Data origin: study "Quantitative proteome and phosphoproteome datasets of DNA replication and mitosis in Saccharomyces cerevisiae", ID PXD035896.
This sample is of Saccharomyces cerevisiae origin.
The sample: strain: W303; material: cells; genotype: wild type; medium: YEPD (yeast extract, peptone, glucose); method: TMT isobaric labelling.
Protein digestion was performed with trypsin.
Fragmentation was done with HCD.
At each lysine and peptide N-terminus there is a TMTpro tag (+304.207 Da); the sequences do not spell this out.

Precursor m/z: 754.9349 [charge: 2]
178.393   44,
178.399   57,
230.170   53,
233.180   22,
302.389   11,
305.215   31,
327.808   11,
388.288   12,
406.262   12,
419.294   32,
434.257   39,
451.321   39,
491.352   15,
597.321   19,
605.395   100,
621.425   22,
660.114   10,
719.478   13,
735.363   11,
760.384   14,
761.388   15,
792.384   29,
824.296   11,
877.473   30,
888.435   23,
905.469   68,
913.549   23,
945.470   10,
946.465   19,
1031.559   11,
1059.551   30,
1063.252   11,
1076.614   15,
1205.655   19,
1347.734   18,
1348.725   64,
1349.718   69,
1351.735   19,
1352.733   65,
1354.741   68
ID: EYYQGLK
How sure: very high, 98%
Chemical formula: C58[13C]14H111N11[15N]4O19
Calculated monoisotopic mass: 1507.8532 Da
Precursor error: +1.4 ppm
Share of listed intensity explained: 18%
Bond coverage: 6 of 6
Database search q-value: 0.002
Source protein: Large ribosomal subunit protein mL44 (MRPL3, P36516)
Residues: 75-81
Species: Saccharomyces cerevisiae
Peak annotations: y1+ = 451.321; b1+ = 434.257; tag ion = 305.215; b4+ = 888.435; y3+ = 621.425; b2+ = 597.321; b3+ = 760.384; a1+ = 406.262; b5+ = 945.470